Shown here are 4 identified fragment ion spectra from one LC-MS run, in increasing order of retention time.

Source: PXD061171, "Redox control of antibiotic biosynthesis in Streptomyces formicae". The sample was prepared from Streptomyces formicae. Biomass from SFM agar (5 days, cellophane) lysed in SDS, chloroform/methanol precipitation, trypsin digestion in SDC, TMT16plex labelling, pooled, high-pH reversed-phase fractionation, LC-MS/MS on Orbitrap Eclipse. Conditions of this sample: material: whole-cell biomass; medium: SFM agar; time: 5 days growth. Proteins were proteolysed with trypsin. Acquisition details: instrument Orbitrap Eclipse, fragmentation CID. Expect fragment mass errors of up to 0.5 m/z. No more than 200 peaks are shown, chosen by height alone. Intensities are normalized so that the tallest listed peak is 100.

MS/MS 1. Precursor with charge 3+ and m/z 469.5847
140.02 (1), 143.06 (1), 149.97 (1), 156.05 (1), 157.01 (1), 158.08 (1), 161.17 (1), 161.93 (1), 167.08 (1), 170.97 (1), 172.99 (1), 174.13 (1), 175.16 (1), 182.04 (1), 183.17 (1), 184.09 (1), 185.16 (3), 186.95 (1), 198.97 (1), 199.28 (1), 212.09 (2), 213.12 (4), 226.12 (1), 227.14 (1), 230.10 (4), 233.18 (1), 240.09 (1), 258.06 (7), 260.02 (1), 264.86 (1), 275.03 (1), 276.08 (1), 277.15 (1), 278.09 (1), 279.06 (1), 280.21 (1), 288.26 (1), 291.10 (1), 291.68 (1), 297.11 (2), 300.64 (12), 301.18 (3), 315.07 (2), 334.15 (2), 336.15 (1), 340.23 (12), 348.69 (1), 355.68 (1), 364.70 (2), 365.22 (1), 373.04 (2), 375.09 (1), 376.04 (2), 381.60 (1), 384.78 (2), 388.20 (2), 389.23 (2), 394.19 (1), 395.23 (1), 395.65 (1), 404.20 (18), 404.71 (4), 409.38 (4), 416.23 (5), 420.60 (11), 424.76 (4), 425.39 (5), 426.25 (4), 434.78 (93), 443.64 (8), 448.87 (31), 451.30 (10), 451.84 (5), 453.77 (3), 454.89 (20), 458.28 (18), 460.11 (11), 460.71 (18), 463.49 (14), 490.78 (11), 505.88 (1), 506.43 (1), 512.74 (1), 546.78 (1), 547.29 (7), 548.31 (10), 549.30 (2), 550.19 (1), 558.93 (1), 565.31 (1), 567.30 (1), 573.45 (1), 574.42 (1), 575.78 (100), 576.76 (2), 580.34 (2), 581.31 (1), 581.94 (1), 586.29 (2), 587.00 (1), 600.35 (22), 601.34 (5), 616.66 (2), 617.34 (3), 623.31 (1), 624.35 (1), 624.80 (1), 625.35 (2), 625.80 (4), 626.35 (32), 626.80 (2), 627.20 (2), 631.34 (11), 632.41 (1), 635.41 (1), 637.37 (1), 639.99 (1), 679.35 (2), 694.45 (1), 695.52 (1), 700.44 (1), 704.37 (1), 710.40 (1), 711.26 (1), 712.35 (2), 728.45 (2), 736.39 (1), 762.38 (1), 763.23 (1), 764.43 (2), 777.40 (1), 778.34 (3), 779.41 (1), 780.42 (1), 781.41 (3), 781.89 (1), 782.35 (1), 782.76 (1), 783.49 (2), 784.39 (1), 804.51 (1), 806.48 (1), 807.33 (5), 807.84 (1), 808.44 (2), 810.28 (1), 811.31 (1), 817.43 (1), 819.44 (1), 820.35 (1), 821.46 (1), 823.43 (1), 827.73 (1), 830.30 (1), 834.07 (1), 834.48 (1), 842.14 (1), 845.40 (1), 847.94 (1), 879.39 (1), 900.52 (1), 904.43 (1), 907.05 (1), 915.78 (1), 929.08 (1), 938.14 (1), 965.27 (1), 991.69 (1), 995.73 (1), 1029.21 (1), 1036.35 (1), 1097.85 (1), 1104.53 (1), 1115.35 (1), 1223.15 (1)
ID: [TMTpro]-NEMQPGTGIR (good, 90%)
Protein's organism: Streptomyces formicae
Residues whose order the peaks leave open: N1-E2, P5-R10
Matched peaks:
ion	m/z
y6^2+	300.64
b3^2+	340.23
b4^2+	404.20
b5-H2O^2+	443.64
parent-H2O^3+	463.49
b2	548.31
b2 iso1	549.30
y6	600.35
y6 iso1	601.34
b3	679.35
b4	807.33

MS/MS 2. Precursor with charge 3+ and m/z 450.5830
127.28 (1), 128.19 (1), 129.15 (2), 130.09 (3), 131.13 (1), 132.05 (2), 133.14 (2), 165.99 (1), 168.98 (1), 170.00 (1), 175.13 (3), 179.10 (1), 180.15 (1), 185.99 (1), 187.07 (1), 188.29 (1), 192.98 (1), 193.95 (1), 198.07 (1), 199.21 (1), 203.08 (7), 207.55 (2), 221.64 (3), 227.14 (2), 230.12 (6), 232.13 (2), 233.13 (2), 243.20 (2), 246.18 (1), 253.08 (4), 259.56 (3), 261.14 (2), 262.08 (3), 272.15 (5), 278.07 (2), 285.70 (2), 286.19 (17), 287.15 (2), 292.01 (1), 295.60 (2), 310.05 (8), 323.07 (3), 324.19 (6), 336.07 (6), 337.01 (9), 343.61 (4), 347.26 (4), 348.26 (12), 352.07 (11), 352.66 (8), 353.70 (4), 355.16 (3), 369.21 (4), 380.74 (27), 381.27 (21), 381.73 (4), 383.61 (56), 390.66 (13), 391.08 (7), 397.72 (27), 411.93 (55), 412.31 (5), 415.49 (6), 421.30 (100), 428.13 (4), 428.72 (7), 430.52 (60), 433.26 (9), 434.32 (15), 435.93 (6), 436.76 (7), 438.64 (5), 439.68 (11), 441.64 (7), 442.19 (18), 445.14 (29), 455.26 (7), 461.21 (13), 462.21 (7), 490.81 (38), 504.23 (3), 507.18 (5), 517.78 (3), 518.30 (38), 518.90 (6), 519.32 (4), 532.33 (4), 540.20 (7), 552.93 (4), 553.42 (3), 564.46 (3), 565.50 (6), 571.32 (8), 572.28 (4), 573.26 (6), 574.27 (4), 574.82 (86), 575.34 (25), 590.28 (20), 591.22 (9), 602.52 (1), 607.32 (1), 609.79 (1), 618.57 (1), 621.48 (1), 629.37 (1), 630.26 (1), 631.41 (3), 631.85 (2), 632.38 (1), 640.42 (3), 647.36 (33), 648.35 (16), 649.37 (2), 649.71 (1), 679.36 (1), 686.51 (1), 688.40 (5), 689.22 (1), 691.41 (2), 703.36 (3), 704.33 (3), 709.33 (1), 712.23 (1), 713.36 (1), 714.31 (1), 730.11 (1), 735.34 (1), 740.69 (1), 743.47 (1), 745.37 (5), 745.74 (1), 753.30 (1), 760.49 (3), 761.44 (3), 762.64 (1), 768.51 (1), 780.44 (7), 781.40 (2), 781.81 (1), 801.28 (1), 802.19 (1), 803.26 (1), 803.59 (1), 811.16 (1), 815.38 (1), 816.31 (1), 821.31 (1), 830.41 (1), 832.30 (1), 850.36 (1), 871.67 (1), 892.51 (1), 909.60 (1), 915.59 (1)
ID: [TMTpro]-AAAEIENTAR (firm, 99%)
Protein's organism: Streptomyces formicae
Residues whose order the peaks leave open: A1-A3, T8-A9
Matched peaks:
ion	m/z
y1	175.13
y3	347.26
a1	348.26
y6^2+	352.07
b5^2+	380.74
y4	461.21
b3	518.30
y5	590.28
y5 iso1	591.22
b4	647.36
b4 iso1	648.35
y6	703.36
b5	760.49

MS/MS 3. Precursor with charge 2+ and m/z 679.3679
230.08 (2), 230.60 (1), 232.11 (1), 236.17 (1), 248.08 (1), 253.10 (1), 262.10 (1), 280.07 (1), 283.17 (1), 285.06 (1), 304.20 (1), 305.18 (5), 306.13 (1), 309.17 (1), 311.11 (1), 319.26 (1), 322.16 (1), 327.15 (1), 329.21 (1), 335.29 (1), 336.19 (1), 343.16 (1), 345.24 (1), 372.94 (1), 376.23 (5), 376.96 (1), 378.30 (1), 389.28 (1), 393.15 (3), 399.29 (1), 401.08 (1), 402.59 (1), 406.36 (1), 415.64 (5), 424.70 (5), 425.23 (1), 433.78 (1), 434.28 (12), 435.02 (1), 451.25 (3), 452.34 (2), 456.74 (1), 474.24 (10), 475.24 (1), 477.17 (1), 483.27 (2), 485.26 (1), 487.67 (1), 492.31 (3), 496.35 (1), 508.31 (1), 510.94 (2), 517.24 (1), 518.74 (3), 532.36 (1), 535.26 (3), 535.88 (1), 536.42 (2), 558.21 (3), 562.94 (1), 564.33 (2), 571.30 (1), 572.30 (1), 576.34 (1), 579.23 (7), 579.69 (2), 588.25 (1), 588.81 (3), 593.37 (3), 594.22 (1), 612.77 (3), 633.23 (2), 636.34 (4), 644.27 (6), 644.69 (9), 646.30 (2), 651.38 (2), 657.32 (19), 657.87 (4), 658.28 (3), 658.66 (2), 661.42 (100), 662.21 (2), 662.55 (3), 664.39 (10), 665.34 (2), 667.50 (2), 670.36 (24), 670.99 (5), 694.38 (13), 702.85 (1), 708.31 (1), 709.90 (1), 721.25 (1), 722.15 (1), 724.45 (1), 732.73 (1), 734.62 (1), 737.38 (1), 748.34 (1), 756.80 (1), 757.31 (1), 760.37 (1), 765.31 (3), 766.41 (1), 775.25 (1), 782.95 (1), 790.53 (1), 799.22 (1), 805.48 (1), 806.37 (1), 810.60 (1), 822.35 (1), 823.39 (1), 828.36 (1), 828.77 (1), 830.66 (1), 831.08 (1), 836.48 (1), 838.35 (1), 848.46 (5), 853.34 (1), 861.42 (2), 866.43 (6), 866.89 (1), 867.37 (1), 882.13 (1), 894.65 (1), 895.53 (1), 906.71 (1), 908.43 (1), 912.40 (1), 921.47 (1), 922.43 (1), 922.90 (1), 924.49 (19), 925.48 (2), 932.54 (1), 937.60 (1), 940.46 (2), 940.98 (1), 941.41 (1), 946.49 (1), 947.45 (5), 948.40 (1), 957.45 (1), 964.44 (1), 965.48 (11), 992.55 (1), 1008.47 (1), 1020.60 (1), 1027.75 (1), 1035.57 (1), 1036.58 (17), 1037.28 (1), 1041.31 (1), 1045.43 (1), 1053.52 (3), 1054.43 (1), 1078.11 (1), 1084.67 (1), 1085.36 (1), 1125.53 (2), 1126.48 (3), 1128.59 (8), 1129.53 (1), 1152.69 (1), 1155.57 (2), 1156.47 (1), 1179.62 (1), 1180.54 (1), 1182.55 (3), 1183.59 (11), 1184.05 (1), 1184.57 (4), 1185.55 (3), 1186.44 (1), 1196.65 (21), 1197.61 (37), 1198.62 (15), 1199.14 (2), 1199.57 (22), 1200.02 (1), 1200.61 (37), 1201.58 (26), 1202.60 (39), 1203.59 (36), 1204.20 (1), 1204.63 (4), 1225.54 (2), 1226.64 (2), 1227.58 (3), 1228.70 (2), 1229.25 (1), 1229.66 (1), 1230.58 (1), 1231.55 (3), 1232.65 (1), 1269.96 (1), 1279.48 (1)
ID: [TMTpro]-ETETTVAFR (firm, 99%)
Protein's organism: Streptomyces formicae
Residues whose order the peaks leave open: none
Matched peaks:
ion	m/z
y2-NH3	305.18
y3-NH3	376.23
y3	393.15
b1	434.28
y4-H2O	474.24
y4-H2O iso1	475.24
y4	492.31
b2	535.26
y5	593.37
y5 iso1	594.22
a3	636.34
b3-H2O	646.30
b3	664.39
b3 iso1	665.34
parent-H2O^2+	670.36
y6	694.38
b4	765.31
b4 iso1	766.41
b5-H2O	848.46
b5	866.43
y8	924.49
y8 iso1	925.48
b6-H2O	947.45
b6-H2O iso1	948.40
b6	965.48
b7	1036.58
b8	1183.59

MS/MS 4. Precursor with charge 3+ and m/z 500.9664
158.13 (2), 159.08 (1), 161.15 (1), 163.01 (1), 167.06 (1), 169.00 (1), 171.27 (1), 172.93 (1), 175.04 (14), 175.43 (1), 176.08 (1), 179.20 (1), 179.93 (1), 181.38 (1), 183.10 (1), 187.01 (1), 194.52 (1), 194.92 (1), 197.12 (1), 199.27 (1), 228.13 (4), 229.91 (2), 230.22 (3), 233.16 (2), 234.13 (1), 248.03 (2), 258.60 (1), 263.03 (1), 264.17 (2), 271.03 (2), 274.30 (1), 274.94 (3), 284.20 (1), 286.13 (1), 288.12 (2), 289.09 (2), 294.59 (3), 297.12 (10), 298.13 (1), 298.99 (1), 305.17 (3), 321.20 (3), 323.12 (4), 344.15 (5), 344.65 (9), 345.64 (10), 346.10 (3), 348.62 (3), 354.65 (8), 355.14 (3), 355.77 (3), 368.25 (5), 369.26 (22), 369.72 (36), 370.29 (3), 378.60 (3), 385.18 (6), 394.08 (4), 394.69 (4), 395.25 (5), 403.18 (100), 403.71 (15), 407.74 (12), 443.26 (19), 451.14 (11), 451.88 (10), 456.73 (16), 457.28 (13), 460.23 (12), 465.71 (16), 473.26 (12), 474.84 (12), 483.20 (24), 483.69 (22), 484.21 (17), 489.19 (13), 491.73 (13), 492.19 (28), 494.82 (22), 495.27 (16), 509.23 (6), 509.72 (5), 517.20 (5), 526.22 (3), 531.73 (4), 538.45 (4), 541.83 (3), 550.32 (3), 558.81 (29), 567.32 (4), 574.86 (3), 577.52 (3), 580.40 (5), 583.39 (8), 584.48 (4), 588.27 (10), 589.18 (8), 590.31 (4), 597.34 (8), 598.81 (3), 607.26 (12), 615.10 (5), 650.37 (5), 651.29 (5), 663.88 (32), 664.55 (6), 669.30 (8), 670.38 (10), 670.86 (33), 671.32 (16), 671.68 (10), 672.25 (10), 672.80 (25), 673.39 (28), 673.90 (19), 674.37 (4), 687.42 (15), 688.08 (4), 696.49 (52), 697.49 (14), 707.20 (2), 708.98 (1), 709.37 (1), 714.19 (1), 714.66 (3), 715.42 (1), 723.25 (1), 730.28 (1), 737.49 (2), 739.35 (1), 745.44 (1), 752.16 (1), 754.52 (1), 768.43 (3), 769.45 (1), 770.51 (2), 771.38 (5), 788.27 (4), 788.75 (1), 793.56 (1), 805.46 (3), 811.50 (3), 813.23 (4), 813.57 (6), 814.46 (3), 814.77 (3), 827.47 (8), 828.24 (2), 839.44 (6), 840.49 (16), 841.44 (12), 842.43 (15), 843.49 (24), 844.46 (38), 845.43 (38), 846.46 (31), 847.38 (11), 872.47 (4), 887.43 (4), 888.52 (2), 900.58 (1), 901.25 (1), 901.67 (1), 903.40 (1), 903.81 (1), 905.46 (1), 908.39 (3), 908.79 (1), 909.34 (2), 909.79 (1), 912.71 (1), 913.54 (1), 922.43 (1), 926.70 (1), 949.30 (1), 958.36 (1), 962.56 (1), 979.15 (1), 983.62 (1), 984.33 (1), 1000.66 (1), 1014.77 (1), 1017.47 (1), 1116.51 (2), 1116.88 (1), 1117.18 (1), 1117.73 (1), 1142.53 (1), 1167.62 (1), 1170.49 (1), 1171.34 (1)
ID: [TMTpro]-NRDDVLVPLR (firm, 99%)
Protein's organism: Streptomyces formicae
Residues whose order the peaks leave open: R2-D3, L6-V7
Matched peaks:
ion	m/z
y1	175.04
b3^2+	345.64
y3	385.18
b4^2+	403.18
parent-H2O^3+	495.27
y9^2+	541.83
b7^2+	558.81
y5	597.34
b8^2+	607.26
b9^2+	663.88
b3-NH3	673.39
y6	696.49
y6 iso1	697.49
b4	805.46
y7	811.50
b7	1116.51